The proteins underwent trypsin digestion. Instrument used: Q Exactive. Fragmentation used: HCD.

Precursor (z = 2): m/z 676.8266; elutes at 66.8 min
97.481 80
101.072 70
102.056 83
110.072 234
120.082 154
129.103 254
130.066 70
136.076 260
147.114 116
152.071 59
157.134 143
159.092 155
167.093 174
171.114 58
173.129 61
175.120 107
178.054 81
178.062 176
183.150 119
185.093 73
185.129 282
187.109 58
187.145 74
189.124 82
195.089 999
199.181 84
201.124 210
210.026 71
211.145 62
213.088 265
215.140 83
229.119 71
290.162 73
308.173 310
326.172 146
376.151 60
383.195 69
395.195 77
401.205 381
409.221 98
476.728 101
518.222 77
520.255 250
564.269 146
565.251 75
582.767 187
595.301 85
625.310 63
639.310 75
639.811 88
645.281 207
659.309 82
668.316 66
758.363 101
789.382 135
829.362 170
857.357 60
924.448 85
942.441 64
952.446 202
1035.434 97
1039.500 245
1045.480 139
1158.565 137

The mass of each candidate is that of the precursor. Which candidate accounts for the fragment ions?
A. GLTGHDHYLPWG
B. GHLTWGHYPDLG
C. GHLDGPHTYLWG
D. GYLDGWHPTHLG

Answer: B, GHLTWGHYPDLG. The counts of b and y ions that match are 2 for A, 15 for B, 5 for C and 4 for D.

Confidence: 99%
Fragment ions:
189.12,y2
401.21,y4
564.27,y5
1045.48,y9
1158.57,y10
195.09,b2
308.17,b3
409.22,b4
595.30,b5
789.38,b7
395.20,b7^2
952.45,b8
476.73,b8^2
582.77,b10^2
639.31,b11^2
171.11,y2-H2O
383.20,y4-H2O
290.16,b3-H2O
167.09,a2
924.45,a8
668.32,precursor-NH3^2
185.09,internal-PD-CO
187.15,internal-LT-CO
201.12,internal-DL-CO
213.09,internal-PD
215.14,internal-LT
229.12,internal-DL
326.17,internal-PDL
376.15,internal-YPD
110.07,immonium H
136.08,immonium Y
159.09,immonium W
639.81,b11^2 isotope